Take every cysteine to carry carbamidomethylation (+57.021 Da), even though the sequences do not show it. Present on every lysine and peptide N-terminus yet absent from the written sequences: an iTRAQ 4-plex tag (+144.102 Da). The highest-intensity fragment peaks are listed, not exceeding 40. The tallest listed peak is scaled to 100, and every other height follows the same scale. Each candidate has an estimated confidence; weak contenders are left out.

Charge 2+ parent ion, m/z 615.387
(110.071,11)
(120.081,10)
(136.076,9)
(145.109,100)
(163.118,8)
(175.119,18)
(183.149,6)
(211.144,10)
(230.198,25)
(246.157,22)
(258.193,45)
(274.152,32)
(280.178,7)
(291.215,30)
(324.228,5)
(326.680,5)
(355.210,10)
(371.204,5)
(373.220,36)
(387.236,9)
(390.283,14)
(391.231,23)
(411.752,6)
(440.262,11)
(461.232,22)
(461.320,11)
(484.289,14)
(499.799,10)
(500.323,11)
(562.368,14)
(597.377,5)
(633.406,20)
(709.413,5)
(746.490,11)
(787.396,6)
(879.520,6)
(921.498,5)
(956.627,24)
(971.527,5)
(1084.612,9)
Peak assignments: y1 +K (291.22); y2 +V (390.28); y3 +A (461.32); y4 +T (562.37); y5 +A (633.41); y6 +I (746.49); y8 +PL (956.63); b1 +E (274.15); b2 +P (371.20); b3 +L (484.29); b4 +I (597.38); a1 (246.16); internal PLI (324.23); intact tag (145.11)
Possible identities:
1. EPLIATAVK, confident, 99%
Chemical formula: C51[13C]6H100N12[15N]2O15
Monoisotopic mass: 1228.7635 Da
Backbone bonds with an ion: 8 of 8
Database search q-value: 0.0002
From protein: Peroxisomal membrane protein PEX14 (Pex14, Q9R0A0)
Residues: 26-34
Neutral mass: 1228.759 Da
Residues whose order the peaks leave open: none

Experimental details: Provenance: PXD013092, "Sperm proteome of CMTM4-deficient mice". The sample comes from Mus musculus. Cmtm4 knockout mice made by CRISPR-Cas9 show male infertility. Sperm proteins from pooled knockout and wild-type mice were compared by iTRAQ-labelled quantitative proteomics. The sample: material: sperm; itraq mix: Cmtm4 knockout and wild type. Digestion was done with trypsin. Instrument: Q Exactive.